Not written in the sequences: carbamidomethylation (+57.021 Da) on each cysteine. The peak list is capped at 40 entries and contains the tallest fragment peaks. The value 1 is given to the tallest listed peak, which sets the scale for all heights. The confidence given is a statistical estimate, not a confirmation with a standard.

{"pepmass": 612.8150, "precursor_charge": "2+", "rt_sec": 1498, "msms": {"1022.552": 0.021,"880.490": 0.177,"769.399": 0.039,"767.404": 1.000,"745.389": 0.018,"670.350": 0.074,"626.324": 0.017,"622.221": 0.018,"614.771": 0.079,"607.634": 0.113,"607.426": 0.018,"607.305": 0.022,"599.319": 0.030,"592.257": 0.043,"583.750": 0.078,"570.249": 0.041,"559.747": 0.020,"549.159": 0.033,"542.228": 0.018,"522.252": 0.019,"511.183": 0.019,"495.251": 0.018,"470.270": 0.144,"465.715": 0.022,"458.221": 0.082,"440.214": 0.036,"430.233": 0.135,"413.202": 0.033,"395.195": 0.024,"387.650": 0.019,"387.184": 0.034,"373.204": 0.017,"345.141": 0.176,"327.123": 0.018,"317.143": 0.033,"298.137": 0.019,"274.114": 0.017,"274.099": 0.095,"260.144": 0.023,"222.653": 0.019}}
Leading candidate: SDAALPAEPPTR, probability 0.99
Elemental formula: C52H85N15O19 | Precursor mass error: +0.7 ppm | Share of listed intensity explained: 67% | Backbone bonds with an ion: 7 of 11 | Organism: Caulobacter vibrioides | Measured neutral mass: 1223.615 Da | Order not shown by the fragments: S1-D2, P9-R12
Fragment matches: 470.270 [y4], 599.319 [y5], 670.350 [y6], 767.404 [y7], 880.490 [y8], 1022.552 [y10], 274.099 [b3], 345.141 [b4], 458.221 [b5], 626.324 [b7], 440.214 [b5-H2O], 317.143 [a4], 298.137 [internal PAE]

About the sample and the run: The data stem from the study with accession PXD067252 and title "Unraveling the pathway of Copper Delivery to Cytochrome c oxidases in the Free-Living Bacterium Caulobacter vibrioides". Organism of origin: Caulobacter vibrioides NA1000. The sample: strain: NA1000; material: whole cells. Proteins were proteolysed with trypsin. The instrument was timsTOF Pro.